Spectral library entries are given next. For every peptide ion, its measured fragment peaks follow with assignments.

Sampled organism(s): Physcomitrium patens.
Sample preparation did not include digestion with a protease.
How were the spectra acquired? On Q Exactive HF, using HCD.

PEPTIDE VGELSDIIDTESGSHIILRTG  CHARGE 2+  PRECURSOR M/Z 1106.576
```text
(1813.931 23.14) y17
(1766.881 11.66) b17
(1726.900 17.11) y16
(1653.802 14.27) b16
(1611.872 25.20) y15
(1540.714 10.12) b15
(1498.789 88.88) y14
(1385.704 100.00) y13
(1270.677 52.11) y12
(1169.629 28.23) y11
(1097.572 28.57) parent-H2O^2+
(1057.044 7.39) y20^2+
(1040.586 36.30) y10
(1018.539 7.78) b19^2+
(964.013 10.38) y18^2+
(953.555 20.38) y9
(942.480 11.70) b9
(907.470 14.75) y17^2+
(896.535 6.96) y8
(863.955 7.07) y16^2+
(827.453 12.25) b8
(809.503 11.59) y7
(714.368 30.39) b7
(696.358 11.23) b7-H2O
(686.374 12.50) a7
(672.441 11.46) y6
(615.299 9.71)
(601.284 33.57) b6
(583.273 13.39) b6-H2O
(565.262 7.25)
(559.357 33.61) y5
(446.273 22.22) y4
(399.224 12.16) b4
(333.188 15.98) y3
(300.156 7.90) int(GEL)
(287.148 7.55)
(286.140 24.97) b3
(204.086 12.34)
(178.198 8.32)
(177.112 8.60)
```
Estimated confidence: 99%

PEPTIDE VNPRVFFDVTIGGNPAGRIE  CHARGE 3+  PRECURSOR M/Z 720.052
```text
(1239.759 25.51)
(1175.621 37.38) b10
(1157.609 37.06) b10-H2O
(1084.576 9.74) y11
(1074.574 25.93) b9
(1058.539 7.27)
(1043.118 8.14)
(990.500 7.35)
(983.528 15.67) y10
(975.506 49.61) b8
(944.501 7.48)
(899.585 8.31)
(881.218 7.48)
(878.460 7.76)
(870.444 100.00) y9
(864.443 7.15)
(853.418 7.87) y9-NH3
(813.422 26.95) y8
(756.402 15.12) y7
(735.055 7.43)
(684.835 7.03)
(642.358 75.24) y6
(620.383 47.61)
(619.881 26.66)
(588.315 14.88) b10^2+
(579.309 24.69) b10-H2O^2+
(545.304 13.48) y5
(540.838 7.93)
(474.268 7.68) y4
(361.678 11.44)
(341.182 7.19)
(321.682 24.89) y6^2+
(260.113 12.15)
(219.123 8.65)
(215.139 7.26) int(TI)
(214.119 14.04) b2
(200.103 15.28)
(187.145 9.46) int(TI-CO)
(178.203 51.17)
(177.112 10.17)
```
Estimated confidence: 99%

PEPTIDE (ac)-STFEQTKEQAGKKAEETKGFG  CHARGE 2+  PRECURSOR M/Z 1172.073
```text
(1834.867 15.30)
(1506.778 11.94)
(1479.745 21.81) y14
(1377.661 15.47) b12
(1163.072 61.31) parent-H2O^2+
(1154.059 12.21)
(1151.608 12.87) y11
(1150.063 15.88)
(1134.563 98.71) b20^2+
(1061.030 34.12) b19^2+
(1032.518 100.00) b18^2+
(993.458 12.00) b8
(968.470 13.85) b17^2+
(966.492 11.08) y9
(919.481 18.02)
(918.968 13.31)
(887.468 12.14)
(838.395 13.73) y8
(823.431 13.15)
(795.313 20.85)
(781.715 12.07)
(755.419 41.55)
(663.274 28.34)
(648.273 30.50)
(623.378 34.86)
(582.310 14.44)
(531.231 39.46)
(509.273 18.99) y5
(463.204 69.54)
(436.256 12.01)
(420.257 11.64)
(408.224 17.88) y4
(399.187 38.10)
(392.228 14.06)
(378.166 11.27) b3
(325.113 15.55)
(320.146 18.23)
(204.087 26.36)
(178.206 51.97)
(178.196 48.30)
```
Estimated confidence: 99%